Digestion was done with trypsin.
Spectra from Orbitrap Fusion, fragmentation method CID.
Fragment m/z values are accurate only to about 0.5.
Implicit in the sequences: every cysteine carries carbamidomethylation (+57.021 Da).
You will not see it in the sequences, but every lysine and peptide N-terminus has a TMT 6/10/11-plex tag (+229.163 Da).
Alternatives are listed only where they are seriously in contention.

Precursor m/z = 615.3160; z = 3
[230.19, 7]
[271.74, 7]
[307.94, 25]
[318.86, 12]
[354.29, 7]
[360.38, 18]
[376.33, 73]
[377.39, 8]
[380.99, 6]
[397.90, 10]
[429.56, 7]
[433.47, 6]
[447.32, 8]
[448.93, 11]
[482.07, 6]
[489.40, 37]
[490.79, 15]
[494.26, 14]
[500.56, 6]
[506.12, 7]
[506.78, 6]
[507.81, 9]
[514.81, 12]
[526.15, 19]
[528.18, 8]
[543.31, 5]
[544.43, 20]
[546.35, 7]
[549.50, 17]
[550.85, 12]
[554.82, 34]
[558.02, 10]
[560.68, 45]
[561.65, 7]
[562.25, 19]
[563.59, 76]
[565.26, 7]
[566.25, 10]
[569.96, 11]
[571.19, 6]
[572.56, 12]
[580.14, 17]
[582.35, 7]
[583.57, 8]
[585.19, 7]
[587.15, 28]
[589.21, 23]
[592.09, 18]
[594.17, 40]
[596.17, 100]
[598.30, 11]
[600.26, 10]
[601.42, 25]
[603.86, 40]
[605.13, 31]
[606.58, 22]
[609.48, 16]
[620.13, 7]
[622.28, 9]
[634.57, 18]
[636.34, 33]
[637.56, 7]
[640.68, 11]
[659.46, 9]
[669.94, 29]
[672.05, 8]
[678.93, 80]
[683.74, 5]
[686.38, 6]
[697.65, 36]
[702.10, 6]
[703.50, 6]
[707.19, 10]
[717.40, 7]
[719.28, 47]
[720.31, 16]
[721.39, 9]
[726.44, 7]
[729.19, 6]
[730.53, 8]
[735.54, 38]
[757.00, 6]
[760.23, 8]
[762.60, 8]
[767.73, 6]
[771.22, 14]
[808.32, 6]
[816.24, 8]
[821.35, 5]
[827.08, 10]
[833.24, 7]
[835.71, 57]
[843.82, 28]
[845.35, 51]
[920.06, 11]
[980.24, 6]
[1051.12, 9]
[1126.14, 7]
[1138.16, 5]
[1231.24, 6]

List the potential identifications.
LRDYFSNPGNFER (probable)

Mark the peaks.
563.59	b7 2+
835.71	b12 2+
719.28	y6
697.65	b10 2+
307.94	b3 2+
360.38	y6 2+
720.31	y6 isotope
609.48	prec-H2O 3+
771.22	b11 2+
640.68	b9 2+
622.28	y5
565.26	y4
833.24	y7

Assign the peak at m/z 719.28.
m/z 719.28 represents y6, namely the last 6 residues (PGNFER), charge 1+.

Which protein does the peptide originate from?
RAB11-binding protein RELCH (RELCH, Q9P260), residues 127 to 139.